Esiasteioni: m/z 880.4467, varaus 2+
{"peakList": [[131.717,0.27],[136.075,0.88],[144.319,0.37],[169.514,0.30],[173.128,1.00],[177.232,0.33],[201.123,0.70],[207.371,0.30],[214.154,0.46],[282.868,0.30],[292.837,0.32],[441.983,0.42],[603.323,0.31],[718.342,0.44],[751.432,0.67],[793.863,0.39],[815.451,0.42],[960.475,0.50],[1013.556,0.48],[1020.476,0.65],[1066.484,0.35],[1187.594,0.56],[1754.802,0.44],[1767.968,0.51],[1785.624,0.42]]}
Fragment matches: 718.342 (y6), 960.475 (y8 +EL), 1187.594 (y10 +NL), 201.123 (b2 +TV), 173.128 (a2)
Best candidate: TVVDGTNLELQEANTR
Certainty: fairly high
Modifications: none
Precursor mass error: +2.3 ppm
Matched intensity: 27%
Backbone bonds with an ion: 4 of 15
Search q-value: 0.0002
Protein: Cingulin b (cgnb, A0A671UQ60)
Protein's organism: Sparus aurata
Observed mass: 1758.879 Da

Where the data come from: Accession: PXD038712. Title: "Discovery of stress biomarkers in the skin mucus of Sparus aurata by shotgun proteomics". The sample originates from Sparus aurata. Sample details: material: skin mucus; treatment: hypoxia. Protein digestion was performed with trypsin. Source instrument: Q Exactive.